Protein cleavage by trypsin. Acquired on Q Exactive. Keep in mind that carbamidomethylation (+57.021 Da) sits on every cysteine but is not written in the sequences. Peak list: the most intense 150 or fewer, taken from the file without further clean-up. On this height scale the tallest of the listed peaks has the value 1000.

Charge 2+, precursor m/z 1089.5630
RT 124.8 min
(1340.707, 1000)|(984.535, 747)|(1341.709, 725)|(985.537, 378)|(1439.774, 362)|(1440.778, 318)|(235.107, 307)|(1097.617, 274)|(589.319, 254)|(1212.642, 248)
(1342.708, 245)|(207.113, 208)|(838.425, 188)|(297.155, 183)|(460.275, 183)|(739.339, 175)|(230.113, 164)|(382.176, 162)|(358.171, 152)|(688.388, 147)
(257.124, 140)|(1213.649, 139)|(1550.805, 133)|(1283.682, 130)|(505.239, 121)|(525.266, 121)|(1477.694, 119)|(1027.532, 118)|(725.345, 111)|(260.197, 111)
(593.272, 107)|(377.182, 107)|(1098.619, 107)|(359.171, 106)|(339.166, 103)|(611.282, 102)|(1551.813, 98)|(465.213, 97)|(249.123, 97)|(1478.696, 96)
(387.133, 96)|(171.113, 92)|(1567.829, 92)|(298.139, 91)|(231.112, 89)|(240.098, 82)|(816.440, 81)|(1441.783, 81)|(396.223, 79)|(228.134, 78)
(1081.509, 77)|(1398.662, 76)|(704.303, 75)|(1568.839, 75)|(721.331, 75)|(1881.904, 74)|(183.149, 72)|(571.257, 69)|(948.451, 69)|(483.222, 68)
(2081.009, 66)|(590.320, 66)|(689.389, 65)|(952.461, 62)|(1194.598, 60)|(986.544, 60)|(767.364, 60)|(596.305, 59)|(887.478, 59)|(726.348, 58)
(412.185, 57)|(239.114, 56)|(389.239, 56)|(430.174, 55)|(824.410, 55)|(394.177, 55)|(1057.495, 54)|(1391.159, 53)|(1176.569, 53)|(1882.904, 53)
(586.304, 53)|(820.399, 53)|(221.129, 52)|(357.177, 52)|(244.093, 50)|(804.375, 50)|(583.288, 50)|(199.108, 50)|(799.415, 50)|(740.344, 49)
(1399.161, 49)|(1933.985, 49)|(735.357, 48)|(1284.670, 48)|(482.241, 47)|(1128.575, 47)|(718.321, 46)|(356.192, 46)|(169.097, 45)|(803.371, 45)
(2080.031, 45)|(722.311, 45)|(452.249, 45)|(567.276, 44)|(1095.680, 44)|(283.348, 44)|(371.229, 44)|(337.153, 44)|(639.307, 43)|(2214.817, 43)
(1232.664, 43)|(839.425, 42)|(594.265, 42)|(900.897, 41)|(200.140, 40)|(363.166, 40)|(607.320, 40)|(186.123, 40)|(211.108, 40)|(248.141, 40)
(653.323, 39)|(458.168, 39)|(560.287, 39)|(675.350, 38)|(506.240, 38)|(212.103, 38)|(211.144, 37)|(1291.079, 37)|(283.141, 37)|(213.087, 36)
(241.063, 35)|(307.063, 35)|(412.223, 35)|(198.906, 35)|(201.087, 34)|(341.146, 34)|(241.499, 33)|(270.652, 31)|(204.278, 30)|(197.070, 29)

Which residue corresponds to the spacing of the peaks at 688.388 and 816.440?
The gap comes to 128.052. The residue that fits is glutamine (Q), residue mass 128.059.

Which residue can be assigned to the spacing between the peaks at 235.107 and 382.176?
The peaks are 147.069 apart, matching phenylalanine (F) with residue mass 147.068.

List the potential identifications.
AYFTQQVGADLPAQVEAELK (99%)

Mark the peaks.
| m/z | ion |
|---|---|
| 169.097 | PA internal |
| 183.149 | LP-CO internal |
| 200.140 | QV-CO internal |
| 201.087 | EA internal |
| 207.113 | a2 |
| 211.144 | LP internal |
| 212.103 | TQ-H2O internal |
| 221.129 | FT-CO internal |
| 228.134 | QV internal |
| 230.113 | TQ internal |
| 231.112 | FT-H2O internal |
| 235.107 | b2 |
| 244.093 | GAD internal |
| 249.123 | FT internal |
| 257.124 | QQ internal |
| 260.197 | y2 |
| 297.155 | PAQ internal |
| 339.166 | QVE-H2O internal |
| 356.192 | QQV internal |
| 357.177 | QVE internal |
| 358.171 | TQQ internal |
| 359.171 | FTQ-H2O internal |
| 371.229 | y3-H2O |
| 377.182 | FTQ internal |
| 382.176 | b3 |
| 389.239 | y3 |
| 394.177 | YFT-H2O internal |
| 396.223 | PAQV internal |
| 412.185 | YFT internal |
| 460.275 | y4 |
| 465.213 | b4-H2O |
| 483.222 | b4 |
| 505.239 | FTQQ internal |
| 506.240 | FTQQ internal 13C |
| 525.266 | PAQVE internal |
| 583.288 | a5 |
| 589.319 | y5 |
| 590.320 | y5 13C |
| 593.272 | b5-H2O |
| 596.305 | PAQVEA internal |
| 611.282 | b5 |
| 688.388 | y6 |
| 689.389 | y6 13C |
| 721.331 | b6-H2O |
| 722.311 | b6-NH3 |
| 739.339 | b6 |
| 740.344 | b6 13C |
| 799.415 | y7-NH3 |
| 816.440 | y7 |
| 820.399 | b7-H2O |
| 887.478 | y8 |
| 948.451 | b9-H2O |
| 984.535 | y9 |
| 985.537 | y9 13C |
| 986.544 | y9 13C2 |
| 1097.617 | y10 |
| 1098.619 | y10 13C |
| 1176.569 | b11-H2O |
| 1212.642 | y11 |
| 1213.649 | y11 13C |
| 1283.682 | y12 |
| 1340.707 | y13 |
| 1341.709 | y13 13C |
| 1342.708 | y13 13C2 |
| 1439.774 | y14 |
| 1440.778 | y14 13C |
| 1441.783 | y14 13C2 |
| 1550.805 | y15-NH3 |
| 1551.813 | y15-NH3 13C |
| 1567.829 | y15 |
| 1568.839 | y15 13C |

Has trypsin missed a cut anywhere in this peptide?
Missed cleavages: none.